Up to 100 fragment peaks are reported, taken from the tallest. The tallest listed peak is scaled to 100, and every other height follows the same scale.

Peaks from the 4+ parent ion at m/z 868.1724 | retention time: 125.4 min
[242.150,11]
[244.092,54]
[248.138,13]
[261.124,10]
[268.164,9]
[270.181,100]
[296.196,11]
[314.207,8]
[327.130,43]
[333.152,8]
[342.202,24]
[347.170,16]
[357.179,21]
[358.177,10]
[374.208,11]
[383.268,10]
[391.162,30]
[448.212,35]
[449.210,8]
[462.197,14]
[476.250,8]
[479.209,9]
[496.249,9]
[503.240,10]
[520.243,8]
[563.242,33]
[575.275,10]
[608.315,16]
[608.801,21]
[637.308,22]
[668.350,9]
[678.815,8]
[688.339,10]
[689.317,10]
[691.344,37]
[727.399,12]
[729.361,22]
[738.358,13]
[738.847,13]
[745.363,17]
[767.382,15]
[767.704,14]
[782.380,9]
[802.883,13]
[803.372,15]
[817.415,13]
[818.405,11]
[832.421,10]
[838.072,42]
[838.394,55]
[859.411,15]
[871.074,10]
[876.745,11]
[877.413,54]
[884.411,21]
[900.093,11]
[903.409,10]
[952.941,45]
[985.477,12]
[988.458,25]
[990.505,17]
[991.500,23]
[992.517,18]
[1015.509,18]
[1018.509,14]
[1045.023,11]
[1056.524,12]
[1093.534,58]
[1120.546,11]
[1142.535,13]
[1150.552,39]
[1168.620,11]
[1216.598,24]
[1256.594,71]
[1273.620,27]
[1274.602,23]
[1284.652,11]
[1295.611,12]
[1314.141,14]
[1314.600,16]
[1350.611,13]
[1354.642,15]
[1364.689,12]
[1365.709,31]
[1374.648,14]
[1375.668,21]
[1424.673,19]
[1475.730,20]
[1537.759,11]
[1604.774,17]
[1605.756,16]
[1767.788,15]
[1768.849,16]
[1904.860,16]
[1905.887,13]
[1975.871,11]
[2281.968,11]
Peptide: GVILDQFANPDNPLAHYETTGPEIWKDTDGR (99%)
Monoisotopic mass: 3468.6586 Da; Mass error: +0.5 ppm; Bond coverage: 20 of 30; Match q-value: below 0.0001; Protein match: Cysteine synthase (cysM, Q1LQF9); Location: 152-182; Protein's organism: Cupriavidus metallidurans; Order taken from the database: G1-I3, D5-N9, P10-D11, P22-E23, D29-R31
Fragment matches:
244.092  internal-DQ
270.181  b3
327.130  internal-NPD
342.202  internal-ILD
347.170  y3
357.179  internal-LDQ
383.268  b4
391.162  internal-DQF
448.212  y4
462.197  internal-DQFA
563.242  y5
608.801  y10 2+
637.308  y11 2+
691.344  y6
729.361  y19 3+
738.358  y13 2+
767.382  y20 3+
802.883  y14 2+
838.072  y22 3+
859.411  y7-H2O
877.413  y7
884.411  y15 2+
952.941  y16 2+
988.458  y17 2+
990.505  y8
1045.023  y18 2+
1093.534  y19 2+
1150.552  y20 2+
1216.598  y10
1256.594  y22 2+
1273.620  y11
1374.648  y12
1475.730  y13
1604.774  y14
1767.788  y15
1904.860  y16

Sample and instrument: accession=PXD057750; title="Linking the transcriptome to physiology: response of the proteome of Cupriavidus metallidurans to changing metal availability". Origin (species): Cupriavidus metallidurans CH34. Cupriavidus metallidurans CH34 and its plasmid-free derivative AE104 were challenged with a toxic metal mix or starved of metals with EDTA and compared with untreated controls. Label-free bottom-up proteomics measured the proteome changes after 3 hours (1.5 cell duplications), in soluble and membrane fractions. Conditions of this sample: medium: Tris-buffered mineral salt medium with sodium gluconate. The proteins had been digested by trypsin. MS instrument: Orbitrap Exploris 480 | fragmentation: HCD.